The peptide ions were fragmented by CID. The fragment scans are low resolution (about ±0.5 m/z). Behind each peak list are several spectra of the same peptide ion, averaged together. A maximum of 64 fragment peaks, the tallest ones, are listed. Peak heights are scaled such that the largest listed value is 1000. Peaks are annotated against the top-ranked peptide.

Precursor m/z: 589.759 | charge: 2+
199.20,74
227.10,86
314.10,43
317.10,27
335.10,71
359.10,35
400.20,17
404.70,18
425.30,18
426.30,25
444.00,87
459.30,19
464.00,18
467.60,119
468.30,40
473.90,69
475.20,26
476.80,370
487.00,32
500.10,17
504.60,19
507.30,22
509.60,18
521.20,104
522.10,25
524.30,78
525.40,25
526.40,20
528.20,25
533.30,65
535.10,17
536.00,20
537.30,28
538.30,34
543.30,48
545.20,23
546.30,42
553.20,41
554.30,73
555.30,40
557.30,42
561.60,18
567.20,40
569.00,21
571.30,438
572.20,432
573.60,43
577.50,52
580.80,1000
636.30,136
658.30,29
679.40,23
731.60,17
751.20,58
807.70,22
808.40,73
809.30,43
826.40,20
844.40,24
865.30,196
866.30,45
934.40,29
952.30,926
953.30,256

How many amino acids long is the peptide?
Number of residues: 11.

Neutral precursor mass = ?
The calculation (m/z − 1.00728) × 2 returns 1177.503 Da.

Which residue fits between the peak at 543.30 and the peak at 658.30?
The observed gap, 115.00, agrees with the residue mass of aspartate (D), 115.03.

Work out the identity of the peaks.
* 199.20 = a2
* 227.10 = b2
* 314.10 = b3
* 317.10 = y2-H2O
* 335.10 = y2
* 467.60 = y9-H2O++
* 476.80 = y9++
* 521.20 = y4
* 522.10 = y4 13C
* 533.30 = y10++
* 543.30 = b6
* 580.80 = p-H2O++
* 636.30 = y5
* 658.30 = b7
* 751.20 = y6
* 808.40 = y7
* 809.30 = y7 13C
* 844.40 = b9
* 865.30 = y8
* 866.30 = y8 13C
* 934.40 = y9-H2O
* 952.30 = y9
* 953.30 = y9 13C

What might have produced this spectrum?
LLSGGDDGEC[Carbamidomethyl]R (near certain)

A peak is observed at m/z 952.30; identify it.
It is y9 at m/z 952.30: the last 9 residues (SGGDDGECR), charge 1+.